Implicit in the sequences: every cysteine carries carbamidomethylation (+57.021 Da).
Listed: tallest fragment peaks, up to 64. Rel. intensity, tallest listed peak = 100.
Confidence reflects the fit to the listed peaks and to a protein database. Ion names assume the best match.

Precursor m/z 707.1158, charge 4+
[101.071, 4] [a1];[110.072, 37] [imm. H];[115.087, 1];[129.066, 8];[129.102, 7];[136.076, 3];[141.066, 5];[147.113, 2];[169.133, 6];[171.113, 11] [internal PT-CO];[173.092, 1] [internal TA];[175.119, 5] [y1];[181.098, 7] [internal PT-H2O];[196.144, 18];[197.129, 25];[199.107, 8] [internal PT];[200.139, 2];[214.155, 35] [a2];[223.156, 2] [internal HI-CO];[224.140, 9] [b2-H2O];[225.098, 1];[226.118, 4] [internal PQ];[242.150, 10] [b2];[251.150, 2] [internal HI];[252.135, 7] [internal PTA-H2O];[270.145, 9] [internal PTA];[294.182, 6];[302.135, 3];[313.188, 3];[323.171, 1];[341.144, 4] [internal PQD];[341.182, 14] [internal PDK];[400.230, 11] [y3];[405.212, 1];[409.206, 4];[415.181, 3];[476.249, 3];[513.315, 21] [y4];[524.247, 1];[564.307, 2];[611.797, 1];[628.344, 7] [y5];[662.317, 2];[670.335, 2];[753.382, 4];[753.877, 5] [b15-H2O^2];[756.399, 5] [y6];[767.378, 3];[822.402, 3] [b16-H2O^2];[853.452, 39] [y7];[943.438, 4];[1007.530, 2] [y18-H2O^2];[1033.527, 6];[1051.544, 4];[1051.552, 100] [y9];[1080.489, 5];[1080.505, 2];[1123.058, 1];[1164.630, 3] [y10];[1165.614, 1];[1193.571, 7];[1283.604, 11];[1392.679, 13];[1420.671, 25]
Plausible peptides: {"QLPTAAPDKTEVTGDHIPTPQDLPQR": "strong, 90%"}
Elemental formula: C122H197N35O42 | Share of listed intensity explained: 65% | Neutral mass: 2824.434 Da | Stretches of unproven order: Q1-L2, P3-H16, P18-T19, P24-Q25

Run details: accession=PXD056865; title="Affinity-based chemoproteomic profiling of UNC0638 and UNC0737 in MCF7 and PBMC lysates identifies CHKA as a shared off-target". organism=Homo sapiens. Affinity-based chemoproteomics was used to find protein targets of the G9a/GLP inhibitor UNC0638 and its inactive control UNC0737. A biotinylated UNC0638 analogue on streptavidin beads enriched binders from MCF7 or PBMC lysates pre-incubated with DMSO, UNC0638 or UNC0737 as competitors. Recorded for this sample: strain: MCF7; material: whole cell lysate; extract: affinity pull-down on immobilised UNC0965 (biotinylated UNC0638). Proteolytic enzyme: trypsin. Measurements were performed with Q Exactive as the instrument. Processing: isotope clusters collapsed and converted to charge 1; other peaks left as measured.